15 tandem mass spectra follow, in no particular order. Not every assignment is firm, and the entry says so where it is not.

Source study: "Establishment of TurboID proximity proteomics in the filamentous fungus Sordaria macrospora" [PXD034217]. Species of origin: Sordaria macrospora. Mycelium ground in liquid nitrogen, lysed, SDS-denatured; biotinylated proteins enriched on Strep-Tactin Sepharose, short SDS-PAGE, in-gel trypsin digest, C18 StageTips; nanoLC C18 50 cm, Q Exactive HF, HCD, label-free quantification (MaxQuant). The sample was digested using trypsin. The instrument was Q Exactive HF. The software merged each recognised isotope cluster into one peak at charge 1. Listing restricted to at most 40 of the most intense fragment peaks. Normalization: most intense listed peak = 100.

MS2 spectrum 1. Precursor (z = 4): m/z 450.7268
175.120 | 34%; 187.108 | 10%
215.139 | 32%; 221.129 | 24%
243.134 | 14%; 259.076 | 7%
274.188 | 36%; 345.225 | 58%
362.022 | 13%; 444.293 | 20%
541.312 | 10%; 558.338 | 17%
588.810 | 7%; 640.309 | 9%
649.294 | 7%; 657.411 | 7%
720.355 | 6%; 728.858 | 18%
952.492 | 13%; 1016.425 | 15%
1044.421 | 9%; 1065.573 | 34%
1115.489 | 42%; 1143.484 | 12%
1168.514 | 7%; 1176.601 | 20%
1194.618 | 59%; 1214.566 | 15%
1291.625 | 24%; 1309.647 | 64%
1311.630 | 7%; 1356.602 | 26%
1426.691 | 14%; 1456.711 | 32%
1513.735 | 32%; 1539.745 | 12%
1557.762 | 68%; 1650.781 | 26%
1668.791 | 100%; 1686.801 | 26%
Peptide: unknown

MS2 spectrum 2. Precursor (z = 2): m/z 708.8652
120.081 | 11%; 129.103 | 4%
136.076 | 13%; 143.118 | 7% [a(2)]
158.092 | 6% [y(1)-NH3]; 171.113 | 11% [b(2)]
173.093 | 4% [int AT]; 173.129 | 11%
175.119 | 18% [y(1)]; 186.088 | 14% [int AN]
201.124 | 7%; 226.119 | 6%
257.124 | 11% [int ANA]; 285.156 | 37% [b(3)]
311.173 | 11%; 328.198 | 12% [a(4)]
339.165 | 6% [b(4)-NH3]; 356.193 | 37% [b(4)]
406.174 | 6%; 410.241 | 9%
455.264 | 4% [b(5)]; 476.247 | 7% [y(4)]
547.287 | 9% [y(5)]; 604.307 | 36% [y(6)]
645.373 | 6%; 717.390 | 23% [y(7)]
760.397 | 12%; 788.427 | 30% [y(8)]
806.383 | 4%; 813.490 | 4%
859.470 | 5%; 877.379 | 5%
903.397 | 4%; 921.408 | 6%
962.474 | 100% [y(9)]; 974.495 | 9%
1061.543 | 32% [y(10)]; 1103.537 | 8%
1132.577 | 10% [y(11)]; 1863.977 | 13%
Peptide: VANAVC[Propionamide]ALGATAER 75%

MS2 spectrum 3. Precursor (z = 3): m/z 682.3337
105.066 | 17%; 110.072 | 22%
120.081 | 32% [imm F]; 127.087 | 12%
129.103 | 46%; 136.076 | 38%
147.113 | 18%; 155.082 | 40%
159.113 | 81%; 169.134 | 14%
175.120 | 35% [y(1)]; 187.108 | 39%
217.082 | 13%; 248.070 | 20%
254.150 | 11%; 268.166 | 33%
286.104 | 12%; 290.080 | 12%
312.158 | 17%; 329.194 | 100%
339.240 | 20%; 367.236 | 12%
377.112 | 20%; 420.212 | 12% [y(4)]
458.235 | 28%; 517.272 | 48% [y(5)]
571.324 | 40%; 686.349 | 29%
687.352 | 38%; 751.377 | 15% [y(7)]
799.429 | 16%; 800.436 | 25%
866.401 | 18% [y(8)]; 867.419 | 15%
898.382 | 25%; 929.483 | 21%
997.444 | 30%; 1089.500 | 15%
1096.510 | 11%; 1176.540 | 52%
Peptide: TKTDTFTSTPVDSFPGSTR 90%
Chemical formula: C88H137N23O33

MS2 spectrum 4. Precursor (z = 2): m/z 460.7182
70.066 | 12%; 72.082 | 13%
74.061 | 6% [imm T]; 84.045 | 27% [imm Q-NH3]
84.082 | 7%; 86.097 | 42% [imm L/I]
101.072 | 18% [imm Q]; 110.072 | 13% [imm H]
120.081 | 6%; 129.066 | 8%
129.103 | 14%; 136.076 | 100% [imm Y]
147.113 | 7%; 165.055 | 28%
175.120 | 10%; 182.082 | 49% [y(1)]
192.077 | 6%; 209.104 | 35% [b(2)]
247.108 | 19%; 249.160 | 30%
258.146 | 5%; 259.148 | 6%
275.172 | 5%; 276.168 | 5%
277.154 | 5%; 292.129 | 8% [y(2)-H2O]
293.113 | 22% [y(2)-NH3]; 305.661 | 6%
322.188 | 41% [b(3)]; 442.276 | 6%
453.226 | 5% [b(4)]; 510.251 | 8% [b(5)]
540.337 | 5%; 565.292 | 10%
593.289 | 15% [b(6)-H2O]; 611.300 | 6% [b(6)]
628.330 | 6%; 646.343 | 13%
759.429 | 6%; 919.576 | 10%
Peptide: AHLMGTQY 99%
Chemical formula: C40H61N11O12S

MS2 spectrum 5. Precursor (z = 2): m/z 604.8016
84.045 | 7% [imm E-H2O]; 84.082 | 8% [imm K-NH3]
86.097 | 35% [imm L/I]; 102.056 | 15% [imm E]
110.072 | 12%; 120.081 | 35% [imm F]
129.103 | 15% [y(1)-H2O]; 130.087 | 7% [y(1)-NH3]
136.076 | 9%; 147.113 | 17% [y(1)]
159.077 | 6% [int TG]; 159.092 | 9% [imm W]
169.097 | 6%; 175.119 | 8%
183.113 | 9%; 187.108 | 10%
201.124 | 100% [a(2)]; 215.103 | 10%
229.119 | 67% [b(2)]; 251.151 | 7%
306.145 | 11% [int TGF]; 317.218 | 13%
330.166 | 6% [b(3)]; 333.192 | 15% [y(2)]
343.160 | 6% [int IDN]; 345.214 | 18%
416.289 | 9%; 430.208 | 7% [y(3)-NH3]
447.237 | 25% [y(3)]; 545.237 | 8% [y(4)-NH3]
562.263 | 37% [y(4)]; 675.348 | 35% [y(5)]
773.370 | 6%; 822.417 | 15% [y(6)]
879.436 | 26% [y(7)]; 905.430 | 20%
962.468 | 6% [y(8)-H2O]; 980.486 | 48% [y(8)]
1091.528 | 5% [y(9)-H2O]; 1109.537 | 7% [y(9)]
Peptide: VETGFIDNWK 99%
Chemical formula: C56H81N13O17

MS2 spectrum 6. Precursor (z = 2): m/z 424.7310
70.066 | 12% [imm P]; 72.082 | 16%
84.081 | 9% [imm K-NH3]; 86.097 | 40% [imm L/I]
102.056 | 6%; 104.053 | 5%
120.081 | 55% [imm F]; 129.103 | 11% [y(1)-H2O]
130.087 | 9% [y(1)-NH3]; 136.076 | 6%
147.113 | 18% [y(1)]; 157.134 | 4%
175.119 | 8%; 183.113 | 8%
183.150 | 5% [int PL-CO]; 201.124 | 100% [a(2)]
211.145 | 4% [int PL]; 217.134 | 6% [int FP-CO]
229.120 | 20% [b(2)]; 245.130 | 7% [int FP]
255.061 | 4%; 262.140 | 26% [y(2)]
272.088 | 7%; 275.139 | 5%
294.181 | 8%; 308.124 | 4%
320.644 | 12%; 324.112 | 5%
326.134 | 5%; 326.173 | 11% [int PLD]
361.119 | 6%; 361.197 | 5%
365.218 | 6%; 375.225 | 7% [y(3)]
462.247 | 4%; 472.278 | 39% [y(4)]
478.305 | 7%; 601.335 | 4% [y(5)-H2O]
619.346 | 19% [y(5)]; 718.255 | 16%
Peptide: DLFPLDK via the M+1 peak 90%
Chemical formula: C40H62N8O12

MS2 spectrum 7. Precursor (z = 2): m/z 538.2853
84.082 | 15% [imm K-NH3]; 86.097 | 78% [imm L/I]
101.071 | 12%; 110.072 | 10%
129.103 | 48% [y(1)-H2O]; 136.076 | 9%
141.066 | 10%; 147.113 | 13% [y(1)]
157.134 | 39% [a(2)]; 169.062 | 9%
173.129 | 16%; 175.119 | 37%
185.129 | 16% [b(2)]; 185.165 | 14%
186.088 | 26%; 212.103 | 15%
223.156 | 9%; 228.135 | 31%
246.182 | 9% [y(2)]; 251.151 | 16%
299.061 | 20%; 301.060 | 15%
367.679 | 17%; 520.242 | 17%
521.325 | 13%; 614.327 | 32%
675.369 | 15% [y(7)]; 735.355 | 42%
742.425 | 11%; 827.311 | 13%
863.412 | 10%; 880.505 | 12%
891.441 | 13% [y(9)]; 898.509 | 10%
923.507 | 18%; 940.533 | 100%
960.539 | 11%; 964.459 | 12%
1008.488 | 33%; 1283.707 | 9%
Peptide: ALSEASGVDVK 75%

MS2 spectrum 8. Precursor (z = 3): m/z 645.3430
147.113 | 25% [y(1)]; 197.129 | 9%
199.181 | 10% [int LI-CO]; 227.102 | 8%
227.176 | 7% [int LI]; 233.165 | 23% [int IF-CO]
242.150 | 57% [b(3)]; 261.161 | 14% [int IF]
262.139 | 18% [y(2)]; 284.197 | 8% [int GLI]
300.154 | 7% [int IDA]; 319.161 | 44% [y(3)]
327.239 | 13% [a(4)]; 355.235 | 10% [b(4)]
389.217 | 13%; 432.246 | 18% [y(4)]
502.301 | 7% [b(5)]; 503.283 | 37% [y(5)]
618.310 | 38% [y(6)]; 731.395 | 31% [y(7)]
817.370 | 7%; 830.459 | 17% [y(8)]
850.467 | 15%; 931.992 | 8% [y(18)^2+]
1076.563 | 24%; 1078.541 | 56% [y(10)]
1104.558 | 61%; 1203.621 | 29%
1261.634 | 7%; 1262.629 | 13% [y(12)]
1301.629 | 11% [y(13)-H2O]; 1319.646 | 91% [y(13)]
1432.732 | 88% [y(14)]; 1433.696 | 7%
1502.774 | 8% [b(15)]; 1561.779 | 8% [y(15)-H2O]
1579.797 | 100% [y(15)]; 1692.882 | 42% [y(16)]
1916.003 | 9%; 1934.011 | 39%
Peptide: AGLIFIGPSPEVIDALGDK with a sodium ion in place of a proton (+21.982 Da) (unlocalised) 90%

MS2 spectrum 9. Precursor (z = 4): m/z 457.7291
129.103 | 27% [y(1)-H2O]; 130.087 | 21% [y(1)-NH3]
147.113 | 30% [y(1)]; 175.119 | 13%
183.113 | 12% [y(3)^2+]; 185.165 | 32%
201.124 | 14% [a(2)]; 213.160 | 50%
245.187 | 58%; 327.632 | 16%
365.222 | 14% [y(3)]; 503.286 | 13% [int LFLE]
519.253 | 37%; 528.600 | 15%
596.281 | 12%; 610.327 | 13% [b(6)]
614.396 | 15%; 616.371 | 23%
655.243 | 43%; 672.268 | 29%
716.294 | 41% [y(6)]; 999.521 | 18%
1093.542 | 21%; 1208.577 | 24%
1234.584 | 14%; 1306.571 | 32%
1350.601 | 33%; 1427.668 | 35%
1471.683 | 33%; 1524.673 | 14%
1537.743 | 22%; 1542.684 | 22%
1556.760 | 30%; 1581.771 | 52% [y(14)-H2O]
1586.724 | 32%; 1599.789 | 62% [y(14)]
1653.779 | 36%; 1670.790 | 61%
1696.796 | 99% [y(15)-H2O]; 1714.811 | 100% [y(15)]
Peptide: LDARPGLFLEPTDFAK + a calcium ion in place of two protons (+37.947 Da) (site open) 40%

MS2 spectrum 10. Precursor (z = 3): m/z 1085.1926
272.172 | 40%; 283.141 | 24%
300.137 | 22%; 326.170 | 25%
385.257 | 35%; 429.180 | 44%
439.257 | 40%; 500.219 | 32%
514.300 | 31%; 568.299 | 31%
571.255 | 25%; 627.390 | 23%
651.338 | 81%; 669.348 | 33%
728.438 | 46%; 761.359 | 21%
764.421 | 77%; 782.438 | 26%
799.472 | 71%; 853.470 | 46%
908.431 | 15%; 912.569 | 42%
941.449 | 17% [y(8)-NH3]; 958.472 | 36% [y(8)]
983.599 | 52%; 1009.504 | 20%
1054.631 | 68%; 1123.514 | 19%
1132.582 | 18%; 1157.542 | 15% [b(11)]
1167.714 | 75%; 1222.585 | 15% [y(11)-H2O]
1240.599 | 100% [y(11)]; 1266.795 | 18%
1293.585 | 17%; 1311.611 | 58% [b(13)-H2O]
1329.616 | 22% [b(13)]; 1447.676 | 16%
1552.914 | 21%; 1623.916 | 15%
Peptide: DLTNGGEEIEVTAPMAEAALPGQPSFFFTNV via the M+1 peak 60%

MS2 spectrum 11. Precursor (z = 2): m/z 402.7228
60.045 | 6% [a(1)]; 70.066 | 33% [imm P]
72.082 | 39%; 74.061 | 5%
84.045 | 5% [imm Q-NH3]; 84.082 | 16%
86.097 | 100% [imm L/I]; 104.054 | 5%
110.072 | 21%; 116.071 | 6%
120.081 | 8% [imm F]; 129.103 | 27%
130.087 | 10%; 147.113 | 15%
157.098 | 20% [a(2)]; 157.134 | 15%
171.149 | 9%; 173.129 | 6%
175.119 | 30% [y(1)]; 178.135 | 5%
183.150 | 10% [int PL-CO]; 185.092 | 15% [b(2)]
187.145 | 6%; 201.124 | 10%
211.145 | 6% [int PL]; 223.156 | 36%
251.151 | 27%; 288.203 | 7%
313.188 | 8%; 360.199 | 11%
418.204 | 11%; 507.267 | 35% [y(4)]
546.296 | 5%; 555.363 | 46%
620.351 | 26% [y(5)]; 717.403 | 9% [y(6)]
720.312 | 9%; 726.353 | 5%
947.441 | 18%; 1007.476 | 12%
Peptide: SPLGFQR 95%
Chemical formula: C36H57N11O10

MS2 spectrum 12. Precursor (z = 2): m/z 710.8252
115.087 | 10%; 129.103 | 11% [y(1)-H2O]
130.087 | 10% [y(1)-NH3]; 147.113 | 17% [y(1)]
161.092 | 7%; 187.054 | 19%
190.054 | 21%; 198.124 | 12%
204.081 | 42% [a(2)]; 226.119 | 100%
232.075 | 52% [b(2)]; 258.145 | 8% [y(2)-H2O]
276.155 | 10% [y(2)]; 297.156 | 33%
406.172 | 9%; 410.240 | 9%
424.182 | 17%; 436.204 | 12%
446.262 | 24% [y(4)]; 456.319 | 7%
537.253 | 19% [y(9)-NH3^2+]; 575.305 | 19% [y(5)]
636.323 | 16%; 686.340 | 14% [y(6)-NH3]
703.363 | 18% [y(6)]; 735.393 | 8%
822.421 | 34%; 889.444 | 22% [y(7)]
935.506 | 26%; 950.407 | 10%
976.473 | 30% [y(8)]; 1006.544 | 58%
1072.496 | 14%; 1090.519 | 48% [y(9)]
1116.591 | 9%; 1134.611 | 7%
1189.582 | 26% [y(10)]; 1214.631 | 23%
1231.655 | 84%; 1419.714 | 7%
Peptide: GC[Propionamide]VNSWQEGLEK 75%

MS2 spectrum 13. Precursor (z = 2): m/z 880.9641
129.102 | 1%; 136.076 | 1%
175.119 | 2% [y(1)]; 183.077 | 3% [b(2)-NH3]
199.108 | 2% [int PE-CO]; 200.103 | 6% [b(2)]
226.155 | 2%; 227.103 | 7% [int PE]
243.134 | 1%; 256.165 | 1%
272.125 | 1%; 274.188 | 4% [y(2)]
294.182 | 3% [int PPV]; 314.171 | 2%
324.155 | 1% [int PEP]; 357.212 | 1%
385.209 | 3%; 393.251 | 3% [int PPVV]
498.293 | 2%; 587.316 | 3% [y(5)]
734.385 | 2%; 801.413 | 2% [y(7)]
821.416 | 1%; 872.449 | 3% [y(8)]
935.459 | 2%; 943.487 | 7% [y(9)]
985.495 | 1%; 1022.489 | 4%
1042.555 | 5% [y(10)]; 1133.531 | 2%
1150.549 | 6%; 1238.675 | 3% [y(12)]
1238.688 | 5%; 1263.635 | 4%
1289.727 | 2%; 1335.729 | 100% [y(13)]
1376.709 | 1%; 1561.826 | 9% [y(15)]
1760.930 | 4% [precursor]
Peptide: AQPEPPVVAAS[Formyl]VPSEVR 85%
Chemical formula: C77H125N21O26
Apparently also in the isolation window: IEAALIQSNSPYAEVR, 2+, precursor 880.96. Ions: b(2) 243.13, b(3) 314.17, b(4) 385.21, b(5) 498.29, y(6) 734.39, y(7) 821.42, y(8) 935.46, y(9) 1022.49, y(10) 1150.55, y(11) 1263.64

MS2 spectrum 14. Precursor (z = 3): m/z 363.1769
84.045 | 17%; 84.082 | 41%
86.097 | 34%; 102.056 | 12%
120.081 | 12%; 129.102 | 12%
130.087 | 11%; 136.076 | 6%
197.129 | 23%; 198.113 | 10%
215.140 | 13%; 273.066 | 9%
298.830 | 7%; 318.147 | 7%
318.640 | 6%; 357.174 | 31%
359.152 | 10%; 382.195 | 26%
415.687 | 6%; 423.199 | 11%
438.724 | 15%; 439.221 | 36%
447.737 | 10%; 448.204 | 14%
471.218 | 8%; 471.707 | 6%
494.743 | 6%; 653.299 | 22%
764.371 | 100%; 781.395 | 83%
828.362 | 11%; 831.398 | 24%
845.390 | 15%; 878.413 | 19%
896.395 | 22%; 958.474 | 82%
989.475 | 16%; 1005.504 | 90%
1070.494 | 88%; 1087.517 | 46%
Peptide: none found

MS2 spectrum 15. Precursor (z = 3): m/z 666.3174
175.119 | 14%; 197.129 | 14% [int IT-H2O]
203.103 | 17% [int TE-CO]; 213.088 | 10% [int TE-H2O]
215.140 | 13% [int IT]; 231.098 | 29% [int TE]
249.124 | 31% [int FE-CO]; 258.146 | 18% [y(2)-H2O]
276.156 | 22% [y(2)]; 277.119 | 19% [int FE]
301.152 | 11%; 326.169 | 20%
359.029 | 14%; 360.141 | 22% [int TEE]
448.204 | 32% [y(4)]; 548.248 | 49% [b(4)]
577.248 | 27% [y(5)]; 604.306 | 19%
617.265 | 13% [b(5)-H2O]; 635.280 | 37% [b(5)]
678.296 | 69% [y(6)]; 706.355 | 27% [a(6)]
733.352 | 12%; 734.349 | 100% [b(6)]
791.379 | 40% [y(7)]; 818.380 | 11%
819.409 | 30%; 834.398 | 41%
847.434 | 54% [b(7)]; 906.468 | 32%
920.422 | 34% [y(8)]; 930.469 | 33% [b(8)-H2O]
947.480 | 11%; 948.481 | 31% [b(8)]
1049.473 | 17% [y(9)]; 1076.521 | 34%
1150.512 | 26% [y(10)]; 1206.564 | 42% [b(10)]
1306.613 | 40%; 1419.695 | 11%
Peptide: RFEN[Deamidated]SVITEEITEGDEK 90%
Chemical formula: C84H133N21O35